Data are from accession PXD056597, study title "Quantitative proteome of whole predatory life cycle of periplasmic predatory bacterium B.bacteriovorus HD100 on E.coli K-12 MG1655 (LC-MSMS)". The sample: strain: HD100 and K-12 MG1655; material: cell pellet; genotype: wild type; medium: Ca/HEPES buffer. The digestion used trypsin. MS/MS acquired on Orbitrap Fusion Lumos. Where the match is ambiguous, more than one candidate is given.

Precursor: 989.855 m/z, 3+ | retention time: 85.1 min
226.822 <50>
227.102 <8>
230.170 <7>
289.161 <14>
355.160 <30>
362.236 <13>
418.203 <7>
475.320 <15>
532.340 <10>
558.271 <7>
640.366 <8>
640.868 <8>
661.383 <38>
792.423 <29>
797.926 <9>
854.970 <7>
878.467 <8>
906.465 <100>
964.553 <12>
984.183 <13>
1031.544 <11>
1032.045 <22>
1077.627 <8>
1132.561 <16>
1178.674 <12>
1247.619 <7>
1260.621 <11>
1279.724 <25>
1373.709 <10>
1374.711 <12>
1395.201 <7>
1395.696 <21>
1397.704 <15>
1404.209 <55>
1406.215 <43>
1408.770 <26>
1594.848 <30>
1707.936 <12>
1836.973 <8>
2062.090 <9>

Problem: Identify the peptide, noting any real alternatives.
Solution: [+304.2071]-GLGEMNPEQLWETTLNK[+304.2071]ENR
Confidence: 99%

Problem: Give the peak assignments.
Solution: PE internal 227.10, y2 289.16, PEQ internal 355.16, b1 362.24, y3 418.20, b2 475.32, b3 532.34, y8^2+ 640.37, y8^2+ M+1 640.87, b4 661.38, b5 792.42, y10^2+ 797.93, a6 878.47, b6 906.47, y5 964.55, precursor-NH3^3+ 984.18, y14^2+ 1031.54, y14^2+ M+1 1032.05, y6 1077.63, b8 1132.56, y7 1178.67, b9 1260.62, y8 1279.72, b10 1373.71, b10 M+1 1374.71, y9 1408.77, y10 1594.85, y11 1707.94, y14 2062.09

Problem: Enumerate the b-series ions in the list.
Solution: b1, b2, b3, b4, b5, b6, b8, b9 and b10.

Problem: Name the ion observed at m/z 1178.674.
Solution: mz=1178.674; ion=y7; description=the last 7 residues (TLNKENR), charge 1+